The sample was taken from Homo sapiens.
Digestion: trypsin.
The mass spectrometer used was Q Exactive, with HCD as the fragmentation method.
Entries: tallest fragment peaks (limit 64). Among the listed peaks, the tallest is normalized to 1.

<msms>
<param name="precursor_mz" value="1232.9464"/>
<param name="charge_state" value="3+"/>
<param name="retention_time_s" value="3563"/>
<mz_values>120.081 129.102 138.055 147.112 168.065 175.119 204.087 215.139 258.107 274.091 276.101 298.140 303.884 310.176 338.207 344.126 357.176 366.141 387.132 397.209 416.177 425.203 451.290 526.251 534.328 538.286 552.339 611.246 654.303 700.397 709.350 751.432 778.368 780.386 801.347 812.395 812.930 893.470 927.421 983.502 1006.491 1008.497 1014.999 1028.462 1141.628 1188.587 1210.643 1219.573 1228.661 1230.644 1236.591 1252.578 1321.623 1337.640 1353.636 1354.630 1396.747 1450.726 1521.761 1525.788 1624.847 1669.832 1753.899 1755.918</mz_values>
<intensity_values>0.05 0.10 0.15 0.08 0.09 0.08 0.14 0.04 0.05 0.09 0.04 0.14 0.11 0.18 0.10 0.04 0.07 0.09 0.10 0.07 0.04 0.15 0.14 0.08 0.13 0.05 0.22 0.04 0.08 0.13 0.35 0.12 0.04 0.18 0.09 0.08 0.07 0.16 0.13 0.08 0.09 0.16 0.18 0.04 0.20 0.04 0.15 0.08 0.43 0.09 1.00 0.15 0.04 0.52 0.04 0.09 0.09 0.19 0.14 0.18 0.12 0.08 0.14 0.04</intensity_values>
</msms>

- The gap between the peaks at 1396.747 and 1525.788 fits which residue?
  Gap of 129.041 observed, consistent with residue mass 129.043 for glutamate (E).

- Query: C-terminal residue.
  The residue is lysine (K).

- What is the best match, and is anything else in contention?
  [Gln->pyro-Glu]-QLLLTQADKFSPAEVEQM[Oxidation]FALTPMDLAGNIDYK, probability 99%

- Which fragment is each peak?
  {"120.081": "imm(F)", "129.102": "y1-H2O", "147.112": "y1", "215.139": "internal-LT", "258.107": "internal-EQ", "276.101": "internal-QM[Oxidation]", "298.140": "internal-PAE", "310.176": "y2", "338.207": "b3", "344.126": "internal-PMD", "357.176": "internal-VEQ", "397.209": "internal-PAEV", "416.177": "internal-TQAD", "425.203": "y3", "451.290": "b4", "526.251": "internal-PAEVE", "534.328": "b5-H2O", "538.286": "y4", "552.339": "b5", "709.350": "y6", "751.432": "b7", "780.386": "y7", "812.930": "b15 2+", "893.470": "y8", "1006.491": "b18-NH3 2+", "1008.497": "y9", "1014.999": "b18 2+", "1141.628": "b10", "1210.643": "b11-H2O", "1219.573": "y11-NH3", "1228.661": "b11", "1236.591": "y11", "1337.640": "y12", "1396.747": "b13", "1450.726": "y13", "1521.761": "y14", "1525.788": "b14", "1624.847": "b15", "1753.899": "b16"}